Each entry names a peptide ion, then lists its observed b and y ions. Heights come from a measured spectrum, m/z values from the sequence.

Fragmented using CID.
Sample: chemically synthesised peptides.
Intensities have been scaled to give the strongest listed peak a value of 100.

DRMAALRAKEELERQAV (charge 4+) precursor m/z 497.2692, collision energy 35
189.1234 1 y2
202.0916 1 b3++
237.1452 1 y4++
237.6101 1 b4++
272.1353 1 b2
272.1499 1 b7+++
273.1287 1 b5++
301.6665 1 y5++
317.1819 1 y3
329.6707 1 b6++
338.5273 1 b9+++
358.2085 1 y6++
381.5415 3 b10+++
391.5472 1 y10+++
403.1758 2 b3
407.7213 3 b7++
422.7298 1 y7++
424.5557 4 b11+++
443.2398 4 b8++
443.5809 4 y11+++
462.2504 7 b12+++
473.2831 11 y4
474.2129 4 b4
481.2756 3 y12+++
504.9546 1 y13+++
505.2646 1 b13+++
507.2873 7 b9++
528.6337 1 y14+++
545.2501 2 b5
551.2986 3 y9++
557.2983 4 b14+++
571.8086 2 b10++
572.3138 3 y15+++
599.9844 6 b15+++
602.3256 15 y5
623.6635 100 b16+++
636.3299 8 b11++
658.3341 1 b6
692.8719 2 b12++
715.4097 6 y6
721.4097 1 y12++
756.9283 1 y13++
757.3932 1 b13++
792.4468 1 y14++
814.4352 1 b7
835.4438 1 b14++
844.4523 1 y7
885.4724 1 b8
899.4730 1 b15++
973.4949 1 y8
1013.5673 1 b9
1172.6270 1 y10

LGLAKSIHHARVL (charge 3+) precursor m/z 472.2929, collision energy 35
171.1128 5 b2
194.1394 1 y3++
231.1703 1 y2
242.1681 9 b5++
284.1969 5 b3
298.1874 46 y5++
342.2262 2 b7++
355.2340 5 b4
366.7168 17 y6++
387.2714 6 y3
410.7556 12 b8++
423.2589 8 y7++
458.3085 29 y4
466.7749 21 y8++
479.2851 1 b9++
483.3289 2 b5
514.8036 2 b10++
530.8223 34 y9++
566.3409 64 y10++
570.3610 5 b6
592.8542 2 b11++
595.3674 41 y5
622.8829 26 y11++
642.3884 11 b12++
651.3937 100 y12++
683.4450 7 b7
732.4264 10 y6
820.5040 16 b8
845.5104 3 y7
932.5425 1 y8
957.5629 1 b9
1060.6375 1 y9
1131.6746 1 y10

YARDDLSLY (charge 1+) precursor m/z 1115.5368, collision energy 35
382.1973 1 y3
391.2088 7 b3
495.2813 1 y4
506.2358 21 b4
610.3083 1 y5
621.2627 100 b5
725.3352 1 y6
734.3468 13 b6
821.3788 13 b7
881.4363 9 y7
934.4629 35 b8
952.4734 61 y8

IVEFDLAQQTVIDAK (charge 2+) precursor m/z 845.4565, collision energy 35
333.1768 51 y3
342.2024 8 b3
446.2609 55 y4
487.2693 5 y9++
489.2708 7 b4
545.3293 30 y5
601.3248 1 y11++
604.2977 25 b5
646.3770 49 y6
674.8590 13 y12++
717.3818 39 b6
739.3803 30 y13++
774.4356 44 y7
788.4189 53 b7
902.4942 86 y8
916.4775 31 b8
973.5313 100 y9
1044.5360 37 b9
1086.6154 46 y10
1145.5837 30 b10
1201.6423 41 y11
1244.6521 48 b11
1348.7107 34 y12
1357.7362 70 b12
1472.7632 20 b13
1477.7533 19 y13
1543.8003 22 b14
1576.8217 1 y14

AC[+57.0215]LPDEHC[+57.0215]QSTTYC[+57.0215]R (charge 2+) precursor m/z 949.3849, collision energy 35
335.1496 4 y2
345.1591 3 b3
412.1738 1 b7++
442.2119 1 b4
458.2031 1 y7++
492.1891 1 b8++
498.2129 5 y3
538.2184 1 y8++
556.2184 1 b9++
557.2388 2 b5
599.2606 9 y4
606.7479 6 y9++
650.2582 1 b11++
671.2692 10 y10++
686.2814 3 b6
700.3083 10 y5
728.7827 3 y11++
777.3090 100 y12++
787.3403 18 y6
823.3403 12 b7
833.8511 42 y13++
862.3291 1 b14++
913.8664 5 y14++
915.3989 16 y7
983.3710 7 b8
1075.4296 38 y8
1111.4296 9 b9
1198.4615 4 b10
1212.4884 34 y9
1299.5093 3 b11
1341.5310 19 y10
1400.5569 2 b12
1456.5580 5 y11
1553.6107 36 y12
1563.6202 3 b13
1666.6948 3 y13
1723.6509 3 b14

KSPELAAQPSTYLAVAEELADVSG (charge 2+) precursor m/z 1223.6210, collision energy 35
377.1667 1 y4
442.2296 1 b4
448.2038 4 y5
555.3137 8 b5
561.2878 3 y6
626.3508 12 b6
637.3248 5 b12++
690.3304 5 y7
693.8668 2 b13++
697.3879 25 b7
729.3854 4 b14++
778.9196 5 b15++
814.4381 8 b16++
819.3730 6 y8
825.4465 100 b8
890.4102 10 y9
922.4993 9 b9
943.4807 18 b18++
989.4786 6 y10
1000.0228 13 b19++
1009.5313 7 b10
1035.5413 43 b20++
1060.5157 17 y11
1093.0548 42 b21++
1110.5790 27 b11
1142.5890 72 b22++
1173.5997 9 y12
1186.1050 52 b23++
1273.6423 16 b12
1336.6631 3 y13
1386.7263 16 b13
1437.7108 1 y14
1457.7634 17 b14
1524.7428 1 y15
1556.8319 45 b15
1621.7955 52 y16
1627.8690 13 b16
1749.8541 5 y17
1756.9116 8 b17
1820.8912 3 y18
1885.9542 5 b18
1891.9283 2 y19
1999.0382 2 b19

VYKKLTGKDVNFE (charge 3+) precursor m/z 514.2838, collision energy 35
148.0604 3 y1
260.1681 1 b4++
263.1390 3 b2
295.1288 13 y2
316.7101 1 b5++
367.2340 1 b6++
376.1847 1 y6++
391.2340 1 b3
404.6954 1 y7++
409.1718 2 y3
455.2193 1 y8++
459.7922 29 b8++
508.2402 21 y4
517.3057 1 b9++
519.3289 1 b4
566.8398 14 b10++
575.8088 2 y10++
623.8613 26 b11++
632.4130 4 b5
639.8563 38 y11++
697.3956 100 b12++
721.3879 19 y12++
733.4607 3 b6
751.3621 1 y6
790.4822 1 b7
808.3835 2 y7
909.4312 1 y8
918.5771 1 b8
1022.5153 1 y9
1033.6040 1 b9
1132.6725 1 b10
1150.6102 1 y10
1441.7686 1 y12

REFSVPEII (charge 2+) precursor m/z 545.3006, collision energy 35
245.1860 4 y2
286.1510 1 b2
310.1635 1 b5++
358.6899 1 b6++
374.2286 1 y3
423.2112 4 b7++
433.2194 1 b3
471.2813 71 y4
479.7533 100 b8++
520.2514 1 b4
570.3497 1 y5
619.3198 73 b5
657.3818 1 y6
716.3726 1 b6
804.4502 1 y7
845.4152 23 b7
933.4928 1 y8
958.4993 10 b8

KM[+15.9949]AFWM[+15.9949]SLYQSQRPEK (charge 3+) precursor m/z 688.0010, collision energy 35
265.1583 1 y4++
276.1376 1 b2
276.1554 1 y2
329.1876 2 y5++
347.1747 2 b3
372.7036 3 y6++
373.2082 7 y3
414.1826 2 b6++
436.7329 2 y7++
457.6986 2 b7++
494.2432 3 b4
514.2406 6 b8++
518.2645 6 y8++
529.3093 5 y4
595.7723 6 b9++
618.3226 8 y10++
657.3679 10 y5
659.8016 15 b10++
680.3225 5 b5
691.8403 1 y11++
703.3176 1 b11++
744.3999 17 y6
767.3469 1 b12++
784.8799 8 y12++
827.3579 5 b6
845.3975 10 b13++
858.4141 12 y13++
872.4584 13 y7
893.9238 52 b14++
893.9327 52 y14++
914.3899 4 b7
958.4451 17 b15++
967.4504 100 y15++
1027.4740 8 b8
1035.5217 14 y8
1148.6058 1 y9
1190.5374 2 b9
1235.6378 1 y10
1318.5958 1 b10
1382.6732 1 y11
1405.6279 1 b11
1533.6865 1 b12

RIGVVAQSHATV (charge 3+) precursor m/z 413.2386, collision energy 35
118.0863 1 y1
164.1106 1 b3++
214.1186 1 y4++
219.1339 1 y2
257.6346 1 y5++
263.1790 2 b5++
270.1924 1 b2
290.1711 1 y3
298.6976 10 b6++
321.6639 3 y6++
327.2139 1 b3
357.1825 7 y7++
362.7269 6 b7++
406.2429 1 b8++
406.7167 1 y8++
426.2823 6 b4
427.2299 2 y4
456.2509 1 y9++
474.7723 3 b9++
510.2909 7 b10++
514.2620 5 y5
525.3508 12 b5
541.3036 1 y11++
560.8147 100 b11++
596.3879 3 b6
642.3206 6 y6
713.3577 3 y7
724.4464 1 b7
811.4785 1 b8
812.4261 1 y8
911.4945 1 y9
948.5374 1 b9